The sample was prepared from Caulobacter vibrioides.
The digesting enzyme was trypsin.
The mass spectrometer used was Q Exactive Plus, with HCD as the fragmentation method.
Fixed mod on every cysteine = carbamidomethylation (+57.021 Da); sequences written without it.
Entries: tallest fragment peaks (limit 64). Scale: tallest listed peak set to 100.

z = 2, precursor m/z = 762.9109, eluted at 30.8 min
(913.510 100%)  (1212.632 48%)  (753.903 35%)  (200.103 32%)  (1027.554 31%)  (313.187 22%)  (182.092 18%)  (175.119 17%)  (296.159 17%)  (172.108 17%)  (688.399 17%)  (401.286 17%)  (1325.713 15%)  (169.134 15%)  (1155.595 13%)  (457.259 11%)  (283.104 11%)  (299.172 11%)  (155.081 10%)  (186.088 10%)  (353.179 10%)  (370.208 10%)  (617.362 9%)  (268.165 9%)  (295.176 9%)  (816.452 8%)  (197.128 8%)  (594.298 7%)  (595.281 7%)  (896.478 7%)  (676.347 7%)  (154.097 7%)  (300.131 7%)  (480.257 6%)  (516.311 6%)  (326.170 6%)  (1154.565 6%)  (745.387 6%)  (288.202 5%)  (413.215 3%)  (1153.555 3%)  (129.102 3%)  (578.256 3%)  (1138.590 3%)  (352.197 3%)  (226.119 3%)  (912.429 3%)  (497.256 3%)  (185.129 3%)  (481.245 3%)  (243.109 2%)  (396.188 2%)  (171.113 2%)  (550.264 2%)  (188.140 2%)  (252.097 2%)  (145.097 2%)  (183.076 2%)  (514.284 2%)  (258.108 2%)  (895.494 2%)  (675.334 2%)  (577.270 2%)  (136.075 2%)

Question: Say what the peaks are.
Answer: 175.119 -> y1 +R, 288.202 -> y2 +I, 401.286 -> y3 +L, 516.311 -> y4 +D, 617.362 -> y5 +T, 688.399 -> y6 +A, 816.452 -> y7 +Q, 913.510 -> y8 +P, 457.259 -> y8(2+), 1027.554 -> y9 +N, 514.284 -> y9(2+), 1212.632 -> y11 +GQ, 1325.713 -> y12 +I, 200.103 -> b2 +QA, 313.187 -> b3 +I, 370.208 -> b4 +G, 895.494 -> y8-18, 896.478 -> y8-17, 1138.590 -> y10-17, 182.092 -> b2-18, 183.076 -> b2-17, 295.176 -> b3-18, 296.159 -> b3-17, 352.197 -> b4-18, 353.179 -> b4-17, 480.257 -> b5-18, 481.245 -> b5-17, 594.298 -> b6-18, 595.281 -> b6-17, 172.108 -> a2, 753.903 -> parent-18(2+), 171.113 -> int(IG), 185.129 -> int(AI), 186.088 -> int(GQ), 226.119 -> int(PQ), 243.109 -> int(QN), 299.172 -> int(IGQ), 300.131 -> int(GQN), 413.215 -> int(IGQN)

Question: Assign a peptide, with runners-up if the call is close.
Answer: {"QAIGQNPQATDLIR": "99%"}

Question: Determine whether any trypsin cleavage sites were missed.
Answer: No missed cleavages.

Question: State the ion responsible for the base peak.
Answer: Peak m/z 913.510 -> y8: the last 8 residues (PQATDLIR), charge 1+.

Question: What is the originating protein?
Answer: Soluble lytic murein transglycosylase SdpA (sdpA, A0A0H3C7P1), residues 164 to 177.

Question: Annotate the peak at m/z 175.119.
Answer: You are looking at y1 at m/z 175.119, which corresponds to the last residue (R), charge 1+.